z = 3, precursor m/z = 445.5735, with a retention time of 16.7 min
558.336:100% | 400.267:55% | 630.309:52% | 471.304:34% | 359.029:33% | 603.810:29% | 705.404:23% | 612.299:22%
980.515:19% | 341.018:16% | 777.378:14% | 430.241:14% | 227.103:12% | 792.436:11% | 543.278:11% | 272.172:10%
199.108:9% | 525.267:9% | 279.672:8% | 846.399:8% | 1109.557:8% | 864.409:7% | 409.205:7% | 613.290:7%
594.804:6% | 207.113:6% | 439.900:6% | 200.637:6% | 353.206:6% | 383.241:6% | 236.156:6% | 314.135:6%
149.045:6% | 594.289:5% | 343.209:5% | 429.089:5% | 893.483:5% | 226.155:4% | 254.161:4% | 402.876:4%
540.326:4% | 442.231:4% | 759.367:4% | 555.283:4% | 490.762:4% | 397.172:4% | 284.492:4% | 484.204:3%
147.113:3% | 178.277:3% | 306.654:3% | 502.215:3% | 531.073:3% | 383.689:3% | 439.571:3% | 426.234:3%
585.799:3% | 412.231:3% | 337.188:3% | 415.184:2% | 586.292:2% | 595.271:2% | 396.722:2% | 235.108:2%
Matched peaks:
- 558.336: y5
- 400.267: y3
- 630.309: b6
- 471.304: y4
- 603.810: y11++
- 705.404: y6
- 612.299: b6-H2O
- 980.515: y9
- 777.378: b7
- 227.103: int(PE)
- 792.436: y7
- 543.278: b5
- 199.108: int(PE-CO)
- 525.267: b5-H2O
- 279.672: y5++
- 846.399: b8-H2O
- 1109.557: y10
- 864.409: b8
- 594.804: b11++
- 207.113: int(SF-CO)
- 439.900: precursor-NH3+++
- 200.637: y3++
- 353.206: y6++
- 383.241: y3-NH3
- 236.156: y4++
- 314.135: int(PES)
- 893.483: y8
- 226.155: b2
- 254.161: int(PR)
- 402.876: y11+++
- 540.326: y5-H2O
- 442.231: b4
- 759.367: b7-H2O
- 555.283: y10++
- 490.762: y9++
- 147.113: y1
- 306.654: b6-H2O++
- 502.215: int(PESTS)
- 439.571: precursor-H2O+++
- 585.799: b11-H2O++
- 412.231: int(SAPR)
- 337.188: b3-H2O
- 415.184: int(PEST)
- 586.292: b11-NH3++
- 396.722: y7++
- 235.108: int(SF)
Peptide call: KPESTSFSAPRK 0.99
Calculated monoisotopic mass: 1333.6990 Da | Error: -0.3 ppm | Backbone bonds with an ion: 10 of 11 | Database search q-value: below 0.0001 | Species: Homo sapiens | Stretches of unproven order: P10-R11

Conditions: The study's record names Homo sapiens and Mus musculus. Conditions of this sample: genotype: JMJD5 catalytically dead mutant. enzyme=trypsin. Spectra were recorded on Orbitrap Fusion Lumos using HCD fragmentation.